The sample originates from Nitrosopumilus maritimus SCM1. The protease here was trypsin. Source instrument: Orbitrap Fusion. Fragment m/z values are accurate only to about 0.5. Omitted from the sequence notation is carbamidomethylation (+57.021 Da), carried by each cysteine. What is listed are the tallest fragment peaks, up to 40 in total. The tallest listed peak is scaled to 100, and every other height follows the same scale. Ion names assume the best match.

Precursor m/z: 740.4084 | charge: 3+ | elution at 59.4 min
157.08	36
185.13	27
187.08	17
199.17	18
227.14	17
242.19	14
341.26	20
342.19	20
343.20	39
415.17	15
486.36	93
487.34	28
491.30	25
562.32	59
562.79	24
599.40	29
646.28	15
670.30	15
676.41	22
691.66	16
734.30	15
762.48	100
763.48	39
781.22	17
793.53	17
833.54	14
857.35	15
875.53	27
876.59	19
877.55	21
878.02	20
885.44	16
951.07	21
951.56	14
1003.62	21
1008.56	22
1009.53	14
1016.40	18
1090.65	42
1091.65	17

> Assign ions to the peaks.
157.08 y1-H2O or a2
185.13 b2
415.17 b4
486.36 y4
487.34 y4 isotope
562.32 b5
599.40 y5
762.48 y6
763.48 y6 isotope
875.53 y7
876.59 y7 isotope
885.44 b8-NH3
951.56 y16-H2O++
1003.62 y8
1016.40 b9
1090.65 y9
1091.65 y9 isotope

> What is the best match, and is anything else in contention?
AIDDFIINNLSQIYIPITR (0.99)

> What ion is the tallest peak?
Peak m/z 762.48 -> y6: the last 6 residues (YIPITR), charge 1+.

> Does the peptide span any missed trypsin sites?
Count: 0.

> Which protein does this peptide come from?
Isoleucine--tRNA ligase (Nmar_1120, A9A4N8), residues 718 to 736.

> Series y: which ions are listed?
y4, y5, y6, y7, y8 and y9.